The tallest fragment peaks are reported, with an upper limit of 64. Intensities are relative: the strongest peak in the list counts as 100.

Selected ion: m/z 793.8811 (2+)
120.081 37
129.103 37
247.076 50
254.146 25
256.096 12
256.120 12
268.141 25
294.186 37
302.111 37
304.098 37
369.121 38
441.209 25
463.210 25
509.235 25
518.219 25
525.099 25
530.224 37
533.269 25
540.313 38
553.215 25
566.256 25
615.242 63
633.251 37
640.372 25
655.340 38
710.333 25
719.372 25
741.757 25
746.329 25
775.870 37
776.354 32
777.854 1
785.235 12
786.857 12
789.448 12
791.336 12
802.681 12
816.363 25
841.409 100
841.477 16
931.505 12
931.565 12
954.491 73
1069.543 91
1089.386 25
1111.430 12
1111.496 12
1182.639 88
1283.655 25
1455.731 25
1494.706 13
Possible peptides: {"MDGTLDIWDFVFK": "99%"}
Mods: none
Monoisotopic mass: 1585.7487 Da
Intensity explained: 60%
Bond coverage: 10 of 12
Order not shown by the fragments: F10-V11, F12-K13
Identified fragments: y6 at 841.409, y8 at 1069.543, y9 at 1182.639, y7 at 954.491, b6-H2O at 615.242, b2 at 247.076, y4 at 540.313, y5 at 655.340, F immonium at 120.081, y1-H2O at 129.103, y2 at 294.186, internal WD at 302.111, b3 at 304.098, internal DIWD at 530.224, b6 at 633.251, internal DFVF at 509.235, b5 at 518.219, b7 at 746.329, y10 at 1283.655, y12 at 1455.731

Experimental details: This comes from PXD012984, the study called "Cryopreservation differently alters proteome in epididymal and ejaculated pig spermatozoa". The biological source of the sample is Sus scrofa domesticus. The protease used was trypsin. Spectrometer: TripleTOF 5600.